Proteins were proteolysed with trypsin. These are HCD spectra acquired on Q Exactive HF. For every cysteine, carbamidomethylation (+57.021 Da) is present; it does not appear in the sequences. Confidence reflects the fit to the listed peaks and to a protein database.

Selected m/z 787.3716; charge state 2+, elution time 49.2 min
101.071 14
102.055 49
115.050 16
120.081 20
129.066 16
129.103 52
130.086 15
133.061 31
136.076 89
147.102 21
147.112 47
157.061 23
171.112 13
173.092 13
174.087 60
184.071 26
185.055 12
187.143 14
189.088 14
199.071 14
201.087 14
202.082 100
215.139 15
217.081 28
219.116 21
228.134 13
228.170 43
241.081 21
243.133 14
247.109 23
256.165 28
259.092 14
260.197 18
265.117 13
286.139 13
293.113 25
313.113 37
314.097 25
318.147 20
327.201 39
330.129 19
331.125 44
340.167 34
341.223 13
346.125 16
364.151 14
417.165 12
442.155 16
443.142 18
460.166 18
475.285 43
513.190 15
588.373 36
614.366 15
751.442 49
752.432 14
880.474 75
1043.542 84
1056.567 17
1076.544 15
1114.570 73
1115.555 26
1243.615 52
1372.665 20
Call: NSEEAYEYLNTLK - 0.99
Modified residues: none | Formula: C69H104N16O26 | Theoretical neutral mass: 1572.7308 Da | Precursor error: -1.3 ppm | Intensity explained: 73% | Bond coverage: 10 of 12 | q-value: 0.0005
Marked peaks:
ion	m/z
immonium E	102.055
y1-H2O	129.103
y1-NH3	130.086
immonium Y	136.076
y1	147.112
int(EA-CO)	173.092
a2	174.087
b2-H2O	184.071
b2-NH3	185.055
int(TL-CO)	187.143
int(SE-CO)	189.088
int(SE-H2O)	199.071
int(EA)	201.087
b2	202.082
int(TL)	215.139
int(SE)	217.081
int(LN)	228.134
int(EE-H2O)	241.081
int(EE)	259.092
y2	260.197
int(YE-CO)	265.117
int(YE)	293.113
b3-H2O	313.113
b3-NH3	314.097
int(EEA)	330.129
b3	331.125
int(SEE)	346.125
int(EAY)	364.151
b4-H2O	442.155
b4-NH3	443.142
b4	460.166
y4	475.285
b5-H2O	513.190
y5	588.373
y6	751.442
y7	880.474
y8	1043.542
y9	1114.570
y10	1243.615
y11	1372.665